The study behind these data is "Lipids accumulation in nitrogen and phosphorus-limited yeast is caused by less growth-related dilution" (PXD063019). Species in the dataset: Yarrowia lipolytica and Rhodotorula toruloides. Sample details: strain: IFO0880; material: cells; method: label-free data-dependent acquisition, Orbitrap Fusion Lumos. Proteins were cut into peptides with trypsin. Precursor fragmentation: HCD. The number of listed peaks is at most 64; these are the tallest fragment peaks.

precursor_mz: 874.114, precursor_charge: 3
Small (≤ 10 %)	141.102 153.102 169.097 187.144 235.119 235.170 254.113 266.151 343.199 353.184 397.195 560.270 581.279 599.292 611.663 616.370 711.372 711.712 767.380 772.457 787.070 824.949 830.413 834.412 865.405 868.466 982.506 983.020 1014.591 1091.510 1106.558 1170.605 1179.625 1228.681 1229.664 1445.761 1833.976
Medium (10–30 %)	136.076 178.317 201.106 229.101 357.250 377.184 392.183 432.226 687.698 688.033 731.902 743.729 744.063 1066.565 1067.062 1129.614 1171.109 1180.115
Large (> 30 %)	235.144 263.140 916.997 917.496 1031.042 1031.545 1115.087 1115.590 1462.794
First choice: YVEPAPMPSSVPHVDELGVTSAPLK
Reliability: confident
PTMs: none
Monoisotopic mass: 2619.3254 Da
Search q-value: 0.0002
Source protein: NADH-ubiquinone oxidoreductase (AAT19DRAFT_15947, A0A061AH69)
Position in protein: 14-38
Precursor neutral mass: 2619.320 Da
Specificity: one end was not made by the enzyme
Order not fixed by the main ion series: Y1-V2, S10-V11, P12-H13, E16-L17, G18-V19, T20-A22, P23-K25
Ions assigned: 136.076 Imm-Y | 141.102 internal PA-CO | 169.097 internal PA | 201.106 internal PM-CO | 229.101 internal PM | 235.119 internal PH | 235.144 a2 | 263.140 b2 | 266.151 internal PAP | 357.250 y3 | 392.183 b3 | 397.195 internal PAPM | 560.270 b5 | 581.279 internal PAPMPS | 599.292 internal PMPSSV | 616.370 y6 | 731.902 y14^2 | 743.729 y22^3 | 744.063 y22^3 M+1 | 772.457 y8 | 824.949 y16^2 | 868.466 y17^2 | 916.997 y18^2 | 917.496 y18^2 M+1 | 982.506 y19^2 | 1014.591 y10 | 1031.042 y20^2 | 1031.545 y20^2 M+1 | 1066.565 y21^2 | 1067.062 y21^2 M+1 | 1115.087 y22^2 | 1129.614 y11 | 1170.605 y23-H2O^2 | 1171.109 y23-NH3^2 | 1228.681 y12 | 1445.761 y14-NH3 | 1462.794 y14